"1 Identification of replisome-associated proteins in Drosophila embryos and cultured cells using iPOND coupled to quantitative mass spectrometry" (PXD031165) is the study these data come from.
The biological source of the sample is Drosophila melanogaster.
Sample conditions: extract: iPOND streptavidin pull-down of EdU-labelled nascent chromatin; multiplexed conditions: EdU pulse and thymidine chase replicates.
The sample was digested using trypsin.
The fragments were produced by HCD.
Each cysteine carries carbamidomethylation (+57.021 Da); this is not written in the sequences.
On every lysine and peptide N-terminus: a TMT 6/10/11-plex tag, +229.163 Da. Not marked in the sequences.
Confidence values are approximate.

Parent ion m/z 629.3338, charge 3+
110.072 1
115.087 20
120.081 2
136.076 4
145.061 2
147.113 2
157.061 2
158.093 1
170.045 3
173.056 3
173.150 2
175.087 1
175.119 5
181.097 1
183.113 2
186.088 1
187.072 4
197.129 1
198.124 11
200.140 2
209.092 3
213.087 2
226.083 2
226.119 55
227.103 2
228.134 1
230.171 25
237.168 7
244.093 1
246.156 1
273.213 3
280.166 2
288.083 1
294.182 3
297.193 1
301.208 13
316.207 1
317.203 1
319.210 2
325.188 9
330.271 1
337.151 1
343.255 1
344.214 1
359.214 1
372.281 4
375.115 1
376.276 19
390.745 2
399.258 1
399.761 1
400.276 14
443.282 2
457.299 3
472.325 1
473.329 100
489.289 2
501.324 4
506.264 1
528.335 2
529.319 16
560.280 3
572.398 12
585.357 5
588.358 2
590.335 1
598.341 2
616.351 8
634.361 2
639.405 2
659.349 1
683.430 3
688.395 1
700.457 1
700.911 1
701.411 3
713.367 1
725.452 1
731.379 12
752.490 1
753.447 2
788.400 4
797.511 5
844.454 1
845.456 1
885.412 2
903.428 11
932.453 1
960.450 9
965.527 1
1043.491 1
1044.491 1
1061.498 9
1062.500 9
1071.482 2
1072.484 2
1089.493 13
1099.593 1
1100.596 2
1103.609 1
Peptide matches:
1. AVESN(deam)GDGEPQVPK, 99%
Modified residues: deamidation on N5; Elemental formula: C75[13C]8H134N18[15N]2O29; Calculated mass: 1884.9835 Da; Error: -2.1 ppm; Share of listed intensity explained: 78%; Bonds covered: 13 of 13; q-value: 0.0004; Protein's organism: Drosophila melanogaster; Measured neutral mass: 1884.980 Da
Assigned peaks: 145.061 is N(deam)G-28 internal | 173.056 is N(deam)G internal | 187.072 is GE internal | 197.129 is VP internal | 198.124 is PQ-28 internal | 200.140 is QV-28 internal | 209.092 is EP-18 internal | 226.119 is PQ internal | 227.103 is EP internal | 228.134 is QV internal | 230.171 is whole tag | 237.168 is y2^2 | 273.213 is a1 | 288.083 is N(deam)GD internal | 301.208 is b1 | 325.188 is PQV internal | 372.281 is a2 | 375.115 is SN(deam)GD internal | 376.276 is y1 | 390.745 is y5-17^2 | 399.258 is y5^2 | 400.276 is b2 | 473.329 is y2 | 501.324 is a3 | 529.319 is b3 | 572.398 is y3 | 588.358 is a4 | 598.341 is b4-18 | 616.351 is b4 | 683.430 is y4-17 | 700.457 is y4 | 713.367 is b5-18 | 731.379 is b5 | 788.400 is b6 | 797.511 is y5 | 885.412 is b7-18 | 903.428 is b7 | 932.453 is a8 | 960.450 is b8 | 1061.498 is a9 | 1062.500 is a9+i | 1071.482 is b9-18 | 1072.484 is b9-18+i | 1089.493 is b9